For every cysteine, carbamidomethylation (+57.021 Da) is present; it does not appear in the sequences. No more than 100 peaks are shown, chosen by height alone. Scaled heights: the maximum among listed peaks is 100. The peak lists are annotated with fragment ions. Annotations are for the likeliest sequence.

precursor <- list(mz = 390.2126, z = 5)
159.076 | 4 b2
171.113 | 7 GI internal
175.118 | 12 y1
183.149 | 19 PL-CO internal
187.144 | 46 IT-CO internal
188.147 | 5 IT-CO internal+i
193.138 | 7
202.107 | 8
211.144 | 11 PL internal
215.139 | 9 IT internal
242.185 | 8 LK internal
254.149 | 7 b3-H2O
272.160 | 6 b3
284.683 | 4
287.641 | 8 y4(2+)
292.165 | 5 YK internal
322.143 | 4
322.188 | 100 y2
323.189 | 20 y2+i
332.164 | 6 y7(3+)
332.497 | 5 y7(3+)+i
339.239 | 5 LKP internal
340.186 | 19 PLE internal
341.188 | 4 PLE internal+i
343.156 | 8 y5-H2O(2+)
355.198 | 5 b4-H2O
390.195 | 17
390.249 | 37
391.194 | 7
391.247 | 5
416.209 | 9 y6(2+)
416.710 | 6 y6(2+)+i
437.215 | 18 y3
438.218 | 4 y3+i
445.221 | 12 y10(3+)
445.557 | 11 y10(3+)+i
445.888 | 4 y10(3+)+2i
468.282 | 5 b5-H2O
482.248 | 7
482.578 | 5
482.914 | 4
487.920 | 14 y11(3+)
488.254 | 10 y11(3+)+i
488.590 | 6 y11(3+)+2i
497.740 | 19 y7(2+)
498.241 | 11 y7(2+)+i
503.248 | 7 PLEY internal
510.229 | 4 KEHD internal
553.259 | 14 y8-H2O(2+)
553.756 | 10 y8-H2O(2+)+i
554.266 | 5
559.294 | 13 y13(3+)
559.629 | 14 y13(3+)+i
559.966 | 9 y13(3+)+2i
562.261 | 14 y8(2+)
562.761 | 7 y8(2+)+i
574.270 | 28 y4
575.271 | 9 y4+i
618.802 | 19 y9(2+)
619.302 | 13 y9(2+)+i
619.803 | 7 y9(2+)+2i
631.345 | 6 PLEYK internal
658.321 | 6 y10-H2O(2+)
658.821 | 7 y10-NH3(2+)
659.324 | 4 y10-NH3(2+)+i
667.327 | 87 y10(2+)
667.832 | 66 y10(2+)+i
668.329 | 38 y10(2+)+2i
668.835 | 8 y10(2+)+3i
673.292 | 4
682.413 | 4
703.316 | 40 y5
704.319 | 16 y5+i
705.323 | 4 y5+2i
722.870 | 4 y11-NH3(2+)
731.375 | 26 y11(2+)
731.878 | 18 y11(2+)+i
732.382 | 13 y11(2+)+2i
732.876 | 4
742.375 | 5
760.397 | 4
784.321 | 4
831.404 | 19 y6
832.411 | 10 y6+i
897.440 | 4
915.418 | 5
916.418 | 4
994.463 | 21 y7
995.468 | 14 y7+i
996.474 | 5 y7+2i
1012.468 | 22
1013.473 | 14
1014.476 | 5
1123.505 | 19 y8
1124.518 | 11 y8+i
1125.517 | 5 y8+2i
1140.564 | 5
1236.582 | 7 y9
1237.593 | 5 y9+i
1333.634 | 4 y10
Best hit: TGITLKPLEYKEHDFR
Confidence: 0.99
Modified residues: none
Mass error: +0.2 ppm
Bond coverage: 13 of 15
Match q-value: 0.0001
Protein: Myosin-binding protein C, fast-type (Mybpc2, Q5XKE0)
Protein's organism: Mus musculus
Neutral mass: 1946.027 Da
Order taken from the database: T1-G2, T4-L5

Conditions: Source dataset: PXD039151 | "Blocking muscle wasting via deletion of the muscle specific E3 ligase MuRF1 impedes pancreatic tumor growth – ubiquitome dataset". The biological material was derived from Mus musculus. The sample: material: tibialis anterior muscle (pooled); extract: diGly (K-ε-GG) ubiquitin remnant peptide enrichment. Cleavage enzyme: trypsin. The instrument was Orbitrap Fusion Lumos, and the fragmentation method was HCD.